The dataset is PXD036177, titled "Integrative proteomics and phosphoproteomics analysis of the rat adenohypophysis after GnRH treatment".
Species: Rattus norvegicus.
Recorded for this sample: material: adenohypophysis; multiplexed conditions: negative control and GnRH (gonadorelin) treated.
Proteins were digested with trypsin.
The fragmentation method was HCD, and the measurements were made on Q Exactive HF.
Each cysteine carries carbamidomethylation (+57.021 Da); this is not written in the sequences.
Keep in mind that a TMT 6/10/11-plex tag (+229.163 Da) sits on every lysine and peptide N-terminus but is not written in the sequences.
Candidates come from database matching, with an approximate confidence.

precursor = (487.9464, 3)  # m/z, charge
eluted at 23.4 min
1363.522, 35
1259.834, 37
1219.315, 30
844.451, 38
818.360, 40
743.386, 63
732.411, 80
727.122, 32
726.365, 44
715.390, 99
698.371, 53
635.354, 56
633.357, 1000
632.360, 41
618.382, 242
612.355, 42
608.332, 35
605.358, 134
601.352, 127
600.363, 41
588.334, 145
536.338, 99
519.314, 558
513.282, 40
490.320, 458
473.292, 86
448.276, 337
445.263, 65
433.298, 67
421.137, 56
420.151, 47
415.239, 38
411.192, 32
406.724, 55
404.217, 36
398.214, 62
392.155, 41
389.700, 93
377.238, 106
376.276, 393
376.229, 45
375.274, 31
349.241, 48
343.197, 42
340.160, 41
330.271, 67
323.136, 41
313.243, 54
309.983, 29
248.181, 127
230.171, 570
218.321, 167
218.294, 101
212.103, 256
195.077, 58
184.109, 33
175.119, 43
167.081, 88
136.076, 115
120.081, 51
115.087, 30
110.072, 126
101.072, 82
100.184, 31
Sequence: FAANPNQNK
Confidence: 99%
Other possibilities: -
Formula: C59[13C]8H106N16[15N]2O18; Monoisotopic mass: 1460.8142 Da; Mass error: +2.2 ppm; Explained intensity: 65%; Protein: ELAV-like protein 1 (Elavl1, B5DF91); Observed mass: 1460.817 Da; Residues the ladder does not order: P5-N6
Peak annotations: 101.072 -> immonium Q; 120.081 -> immonium F; 184.109 -> int. NP-CO; 212.103 -> int. NP; 230.171 -> intact tag; 340.160 -> int. PNQ; 349.241 -> a1; 376.276 -> y1; 377.238 -> b1; 406.724 -> y5-NH3^2; 415.239 -> y5^2; 448.276 -> b2; 473.292 -> y2-NH3; 490.320 -> y2; 519.314 -> b3; 600.363 -> y3-H2O; 601.352 -> y3-NH3; 605.358 -> a4; 618.382 -> y3; 633.357 -> b4; 715.390 -> y4-NH3; 844.451 -> b6